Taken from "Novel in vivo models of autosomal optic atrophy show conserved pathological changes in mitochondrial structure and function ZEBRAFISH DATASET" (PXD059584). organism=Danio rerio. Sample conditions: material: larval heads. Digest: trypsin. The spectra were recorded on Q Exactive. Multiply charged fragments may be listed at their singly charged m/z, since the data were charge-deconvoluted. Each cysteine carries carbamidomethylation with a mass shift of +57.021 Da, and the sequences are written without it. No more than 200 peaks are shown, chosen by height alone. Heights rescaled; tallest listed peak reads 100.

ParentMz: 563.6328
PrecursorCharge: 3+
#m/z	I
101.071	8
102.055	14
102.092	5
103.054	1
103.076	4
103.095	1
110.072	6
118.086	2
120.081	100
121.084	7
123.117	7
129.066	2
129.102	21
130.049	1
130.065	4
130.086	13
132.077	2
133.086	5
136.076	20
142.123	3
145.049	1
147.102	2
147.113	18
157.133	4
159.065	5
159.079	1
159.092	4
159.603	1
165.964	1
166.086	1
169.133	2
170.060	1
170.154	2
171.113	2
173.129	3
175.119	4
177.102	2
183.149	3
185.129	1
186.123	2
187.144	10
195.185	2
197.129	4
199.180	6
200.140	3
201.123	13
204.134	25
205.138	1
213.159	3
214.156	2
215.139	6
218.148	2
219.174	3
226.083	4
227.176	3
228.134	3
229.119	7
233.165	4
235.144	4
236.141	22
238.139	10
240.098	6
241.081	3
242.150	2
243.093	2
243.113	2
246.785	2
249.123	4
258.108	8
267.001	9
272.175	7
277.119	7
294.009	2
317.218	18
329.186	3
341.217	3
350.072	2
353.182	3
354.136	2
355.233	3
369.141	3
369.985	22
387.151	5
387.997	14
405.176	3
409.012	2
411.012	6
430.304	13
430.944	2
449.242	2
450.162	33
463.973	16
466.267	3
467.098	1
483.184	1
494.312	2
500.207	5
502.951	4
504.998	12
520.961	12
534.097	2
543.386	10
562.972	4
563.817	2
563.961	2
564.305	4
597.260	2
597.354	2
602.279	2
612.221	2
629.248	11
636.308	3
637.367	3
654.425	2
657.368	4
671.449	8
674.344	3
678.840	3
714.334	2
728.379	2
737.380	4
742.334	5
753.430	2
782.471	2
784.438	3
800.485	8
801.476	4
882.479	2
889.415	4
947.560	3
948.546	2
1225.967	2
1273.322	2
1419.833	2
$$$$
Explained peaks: 101.071 imm. Q, 102.055 imm. E, 120.081 imm. F, 121.084 imm. F+i, 129.102 y(1)-H2O, 130.086 y(1)-NH3, 147.113 y(1), 186.123 y(2)-H2O, 204.134 y(2), 205.138 y(2)+i, 226.083 b(2)-NH3, 243.113 b(2), 317.218 y(3), 354.136 b(3)-NH3, 355.233 internal-QIL, 369.141 internal-QEE-H2O, 387.151 internal-QEE, 405.176 internal-FEQ, 430.304 y(4), 483.184 b(4)-NH3, 500.207 b(4), 543.386 y(5), 612.221 b(5)-NH3, 629.248 b(5), 654.425 y(6)-NH3, 671.449 y(6), 742.334 b(6), 782.471 y(7)-H2O, 800.485 y(7), 889.415 b(7), 947.560 y(8)
Top candidate: NQQEELFEQILLGK
Assignment confidence: 0.99
Not ruled out: none close
Theoretical neutral mass: 1687.8781 Da
Precursor error: -0.9 ppm
Matched intensity: 41%
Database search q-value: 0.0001
Protein match: Serine/threonine-protein kinase DCLK2-like (LOC100537554, A0AC58IMY4)
Measured neutral mass: 1687.877 Da
Order taken from the database: N1-Q2, Q3-E4